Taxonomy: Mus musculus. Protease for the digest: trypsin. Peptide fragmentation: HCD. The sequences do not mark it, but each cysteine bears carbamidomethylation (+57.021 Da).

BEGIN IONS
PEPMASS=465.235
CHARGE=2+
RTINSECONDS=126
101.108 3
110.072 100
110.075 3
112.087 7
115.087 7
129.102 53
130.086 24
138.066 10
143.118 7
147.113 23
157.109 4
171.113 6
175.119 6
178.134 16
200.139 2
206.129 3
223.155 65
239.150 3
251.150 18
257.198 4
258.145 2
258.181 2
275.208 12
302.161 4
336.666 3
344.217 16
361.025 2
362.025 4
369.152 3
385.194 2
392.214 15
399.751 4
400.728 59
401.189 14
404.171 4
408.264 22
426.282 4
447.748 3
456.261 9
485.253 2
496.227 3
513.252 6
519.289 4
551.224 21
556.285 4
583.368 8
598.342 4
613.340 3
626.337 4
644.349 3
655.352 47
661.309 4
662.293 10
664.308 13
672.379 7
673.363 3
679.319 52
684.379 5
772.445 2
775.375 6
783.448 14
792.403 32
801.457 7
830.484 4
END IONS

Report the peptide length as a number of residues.
The peptide is 7 residues long.

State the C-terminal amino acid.
Residue: lysine (K).

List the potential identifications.
HICSREK
Probability correct: 0.95
Close rivals: none

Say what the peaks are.
101.108 [imm. K] | 110.072 [imm. H] | 112.087 [imm. R-NH3] | 129.102 [y1-H2O+] | 130.086 [y1-NH3+] | 147.113 [y1+] | 223.155 [a2+] | 251.150 [b2+] | 258.145 [y2-H2O+] | 404.171 [int(CSR)] | 519.289 [y4+] | 661.309 [y5-H2O+] | 662.293 [y5-NH3+] | 679.319 [y5+] | 775.375 [y6-NH3+] | 792.403 [y6+]
Further peaks fit a co-eluting peptide: RNNQIRK, charge 2, m/z 464.78; its peaks: 385.194 [b3+] | 513.252 [b4+] | 626.337 [b5+] | 772.445 [y6+]